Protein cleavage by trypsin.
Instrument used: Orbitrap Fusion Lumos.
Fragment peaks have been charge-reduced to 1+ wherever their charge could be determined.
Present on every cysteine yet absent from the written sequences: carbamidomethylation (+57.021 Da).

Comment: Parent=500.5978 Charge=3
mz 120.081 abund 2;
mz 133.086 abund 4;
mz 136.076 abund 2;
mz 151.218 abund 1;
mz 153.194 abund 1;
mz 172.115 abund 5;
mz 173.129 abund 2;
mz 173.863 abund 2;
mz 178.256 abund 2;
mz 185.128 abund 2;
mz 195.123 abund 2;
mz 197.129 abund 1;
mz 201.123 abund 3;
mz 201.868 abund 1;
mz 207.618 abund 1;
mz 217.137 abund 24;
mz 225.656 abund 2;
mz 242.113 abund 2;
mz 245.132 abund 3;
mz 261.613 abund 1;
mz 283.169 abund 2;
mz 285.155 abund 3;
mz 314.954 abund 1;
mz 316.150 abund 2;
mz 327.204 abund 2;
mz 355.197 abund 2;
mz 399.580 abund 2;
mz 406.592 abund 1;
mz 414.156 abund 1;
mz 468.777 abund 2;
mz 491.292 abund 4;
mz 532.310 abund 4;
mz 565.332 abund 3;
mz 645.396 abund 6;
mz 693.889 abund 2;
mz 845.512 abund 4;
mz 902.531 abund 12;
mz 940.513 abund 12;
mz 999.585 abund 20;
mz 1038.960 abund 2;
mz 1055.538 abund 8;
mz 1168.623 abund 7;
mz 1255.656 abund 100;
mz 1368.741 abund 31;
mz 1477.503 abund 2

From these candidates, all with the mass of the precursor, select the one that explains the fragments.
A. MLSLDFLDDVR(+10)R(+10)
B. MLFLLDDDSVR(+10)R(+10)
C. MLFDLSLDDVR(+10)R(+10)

A
The matched b and y ions number 10 for A, 5 for B and 7 for C.

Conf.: almost certain
Assigned peaks: [(185.128, "y1"), (225.656, "y3++"), (565.332, "y4"), (283.169, "y4++"), (940.513, "y7"), (1055.538, "y8"), (1168.623, "y9"), (1255.656, "y10"), (1368.741, "y11"), (245.132, "b2"), (217.137, "a2"), (173.129, "internal LS-CO"), (201.123, "internal LS"), (316.150, "internal SLD"), (120.081, "F immonium")]